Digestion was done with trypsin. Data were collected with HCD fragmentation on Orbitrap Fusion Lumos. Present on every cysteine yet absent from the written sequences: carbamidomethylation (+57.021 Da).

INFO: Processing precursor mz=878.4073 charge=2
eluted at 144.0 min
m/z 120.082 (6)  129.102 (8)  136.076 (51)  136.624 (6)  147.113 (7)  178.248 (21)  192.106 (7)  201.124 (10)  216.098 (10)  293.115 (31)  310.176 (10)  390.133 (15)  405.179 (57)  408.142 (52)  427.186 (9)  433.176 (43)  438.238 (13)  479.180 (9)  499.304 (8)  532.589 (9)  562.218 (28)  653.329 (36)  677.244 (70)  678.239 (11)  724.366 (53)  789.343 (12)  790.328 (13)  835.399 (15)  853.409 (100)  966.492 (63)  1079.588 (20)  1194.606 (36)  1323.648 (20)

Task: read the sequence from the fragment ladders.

In neutral form, the 2+ precursor at m/z 878.4073 has a mass of 1754.800 Da.

The y series is read from the C-terminus and starts from water plus a proton (19.018):
y1 147.113: +128.095 = K
y2 310.176: +163.063 = Y
y3 438.238: +128.062 = Q
y5 653.329: +215.091 = a gap, perhaps N + T, or Q + S
y6 724.366: +71.037 = A
y7 853.409: +129.043 = E
y8 966.492: +113.083 = L/I
y9 1079.588: +113.096 = L/I
y10 1194.606: +115.018 = D
y11 1323.648: +129.042 = E
MH+ exceeds the last y ion by 432.16, corresponding to residues not identified by this step

Start at 1.007 (a proton) and follow the b series from the N-terminus:
b? 433.176: +432.169 = residues not identified by this step
b? 562.218: +129.042 = E
b? 677.244: +115.026 = D
b? 790.328: +113.084 = L/I

These singly charged ions give only part of the sequence: [432.169 Da]EDLLEA[215.091 Da]QYK. Each L may be isoleucine.

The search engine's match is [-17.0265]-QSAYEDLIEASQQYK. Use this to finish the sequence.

The gap of 432.169 is [-17.0265]-QSAY, calculated 432.164.
The gap of 215.091 is SQ, calculated 215.091.
The peptide's calculated mass is 1754.800 Da.

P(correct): 99%
Marked peaks: 129.102: y1-H2O+, 136.076: Y immonium, 147.113: y1+, 216.098: internal SQ, 293.115: internal YE, 310.176: y2+, 390.133: internal YED-H2O, 405.179: a4+, 408.142: internal YED, 433.176: b4+, 438.238: y3+, 479.180: internal AYED, 562.218: b5+, 653.329: y5+, 677.244: b6+, 724.366: y6+, 790.328: b7+, 835.399: y7-H2O+, 853.409: y7+, 966.492: y8+, 1079.588: y9+, 1194.606: y10+, 1323.648: y11+